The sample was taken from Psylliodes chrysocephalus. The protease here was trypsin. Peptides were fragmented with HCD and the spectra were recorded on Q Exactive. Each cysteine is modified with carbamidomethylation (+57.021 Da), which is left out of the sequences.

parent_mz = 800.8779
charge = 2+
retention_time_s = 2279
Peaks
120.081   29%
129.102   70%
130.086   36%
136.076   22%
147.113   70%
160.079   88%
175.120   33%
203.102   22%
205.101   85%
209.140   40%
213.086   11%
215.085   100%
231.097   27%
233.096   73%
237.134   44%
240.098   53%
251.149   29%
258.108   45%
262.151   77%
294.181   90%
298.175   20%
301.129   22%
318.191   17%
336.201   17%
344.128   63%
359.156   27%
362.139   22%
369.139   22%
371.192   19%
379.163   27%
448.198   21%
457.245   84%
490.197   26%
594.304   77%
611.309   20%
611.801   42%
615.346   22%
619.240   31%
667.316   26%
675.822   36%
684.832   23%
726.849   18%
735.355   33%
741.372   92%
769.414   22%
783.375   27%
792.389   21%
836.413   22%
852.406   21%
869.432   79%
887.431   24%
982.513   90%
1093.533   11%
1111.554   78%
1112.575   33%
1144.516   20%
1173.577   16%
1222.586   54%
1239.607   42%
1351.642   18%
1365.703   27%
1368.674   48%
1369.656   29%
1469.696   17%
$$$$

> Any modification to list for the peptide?
No, nothing to report.

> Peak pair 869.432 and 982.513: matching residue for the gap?
Observed 113.081, residue mass 113.084, matched to leucine or isoleucine (L/I).

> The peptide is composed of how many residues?
12 residues long.

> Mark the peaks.
147.113 → y1 +K
294.181 → y2 +F
457.245 → y3 +Y
594.304 → y4 +H
741.372 → y5 +F
869.432 → y6 +Q
982.513 → y7 +L
1111.554 → y8 +E
1239.607 → y9 +Q
1368.674 → y10 +E
684.832 → y10++
1469.696 → y11 +T
735.355 → y11++
233.096 → b2 +MT
362.139 → b3 +E
490.197 → b4 +Q
619.240 → b5 +E
1144.516 → b9
129.102 → y1-H2O
130.086 → y1-NH3
852.406 → y6-NH3
1093.533 → y8-H2O
1222.586 → y9-NH3
611.309 → y9-H2O++
611.801 → y9-NH3++
1351.642 → y10-NH3
675.822 → y10-H2O++
726.849 → y11-NH3++
215.085 → b2-H2O
344.128 → b3-H2O
205.101 → a2
203.102 → internal-TE-CO
213.086 → internal-TE-H2O
231.097 → internal-TE
240.098 → internal-EQ-H2O
258.108 → internal-EQ
301.129 → internal-HY
359.156 → internal-TEQ
371.192 → internal-QEL
448.198 → internal-FHY
120.081 → immonium F
136.076 → immonium Y

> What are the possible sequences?
MTEQELQFHYFK
P(correct): 0.99

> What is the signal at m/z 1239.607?
You are looking at y9 at m/z 1239.607, which corresponds to the last 9 residues (QELQFHYFK), charge 1+.

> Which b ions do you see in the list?
b2, b3, b4, b5 and b9.

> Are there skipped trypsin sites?
None present.